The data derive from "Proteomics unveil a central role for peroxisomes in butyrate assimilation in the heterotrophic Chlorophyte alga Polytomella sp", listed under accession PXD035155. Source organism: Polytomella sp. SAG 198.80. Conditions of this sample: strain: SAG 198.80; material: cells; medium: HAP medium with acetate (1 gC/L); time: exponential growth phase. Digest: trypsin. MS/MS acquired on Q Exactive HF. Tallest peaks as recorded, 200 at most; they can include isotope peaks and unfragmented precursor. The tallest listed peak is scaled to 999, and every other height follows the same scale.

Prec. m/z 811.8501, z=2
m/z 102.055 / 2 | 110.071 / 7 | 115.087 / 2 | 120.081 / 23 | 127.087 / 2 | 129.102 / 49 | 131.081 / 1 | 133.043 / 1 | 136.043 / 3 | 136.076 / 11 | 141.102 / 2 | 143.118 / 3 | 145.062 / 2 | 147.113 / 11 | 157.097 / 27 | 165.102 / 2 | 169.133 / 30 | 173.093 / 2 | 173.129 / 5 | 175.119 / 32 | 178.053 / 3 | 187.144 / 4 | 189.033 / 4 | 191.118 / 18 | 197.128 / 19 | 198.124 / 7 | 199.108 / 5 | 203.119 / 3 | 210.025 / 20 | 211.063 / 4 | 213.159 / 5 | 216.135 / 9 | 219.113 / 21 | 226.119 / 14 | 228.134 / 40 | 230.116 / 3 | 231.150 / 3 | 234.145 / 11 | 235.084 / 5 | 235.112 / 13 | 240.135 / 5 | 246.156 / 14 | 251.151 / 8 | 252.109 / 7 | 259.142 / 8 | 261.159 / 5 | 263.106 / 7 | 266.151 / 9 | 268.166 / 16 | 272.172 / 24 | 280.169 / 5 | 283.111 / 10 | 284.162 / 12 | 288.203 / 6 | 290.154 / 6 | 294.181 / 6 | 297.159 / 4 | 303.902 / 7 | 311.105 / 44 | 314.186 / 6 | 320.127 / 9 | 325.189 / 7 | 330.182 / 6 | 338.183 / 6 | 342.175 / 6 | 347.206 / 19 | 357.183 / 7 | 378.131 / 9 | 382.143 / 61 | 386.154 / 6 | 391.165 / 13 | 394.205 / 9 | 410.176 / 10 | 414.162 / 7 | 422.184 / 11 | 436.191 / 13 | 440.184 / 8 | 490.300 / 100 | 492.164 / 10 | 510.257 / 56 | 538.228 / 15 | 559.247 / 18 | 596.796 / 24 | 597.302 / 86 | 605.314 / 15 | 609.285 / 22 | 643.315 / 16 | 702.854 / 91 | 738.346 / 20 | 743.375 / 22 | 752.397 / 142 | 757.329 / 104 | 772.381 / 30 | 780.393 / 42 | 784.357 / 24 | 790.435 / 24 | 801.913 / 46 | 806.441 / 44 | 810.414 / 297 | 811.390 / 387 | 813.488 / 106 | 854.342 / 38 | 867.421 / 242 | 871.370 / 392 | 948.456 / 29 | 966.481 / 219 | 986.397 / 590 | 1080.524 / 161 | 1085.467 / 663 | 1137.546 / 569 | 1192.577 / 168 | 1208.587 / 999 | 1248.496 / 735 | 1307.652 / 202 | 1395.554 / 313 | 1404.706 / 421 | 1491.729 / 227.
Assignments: 175.119 is y(1)+ +R, 246.156 is y(2)+ +A, 347.206 is y(3)+ +T, 597.302 is y(5)+ +SY, 757.329 is y(6)+ +C[+57.0215], 871.370 is y(7)+ +N, 436.191 is y(7)++, 986.397 is y(8)+ +D, 1085.467 is y(9)+ +V, 1248.496 is y(10)+ +M[+31.9898], 1395.554 is y(11)+ +F, 157.097 is b(2)+ +GV, 228.134 is b(3)+ +A, 538.228 is b(5)+ +FM[+31.9898], 854.342 is y(7)-NH3+, 129.102 is a(2)+, 173.093 is internal TA, 191.118 is internal AF-CO, 219.113 is internal AF, 235.112 is internal M[+31.9898]V-CO, 263.106 is internal M[+31.9898]V, 283.111 is internal FM[+31.9898]-CO, 311.105 is internal FM[+31.9898], 378.131 is internal M[+31.9898]VD, 382.143 is internal AFM[+31.9898], 410.176 is internal FM[+31.9898]V, 120.081 is imm F, 133.043 is imm C(cam), 136.076 is imm Y
Candidates:
  GVAFM[+31.9898]VDNC[+57.0215]SYTAR, 90%
PTMs: dioxidation on M5 and carbamidomethylation on C9 | Theoretical neutral mass: 1621.6865 Da | Error: -0.5 ppm | Bonds covered: 11 of 13 | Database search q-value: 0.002 | Neutral mass: 1621.686 Da | Stretches of unproven order: G1-V2, S10-Y11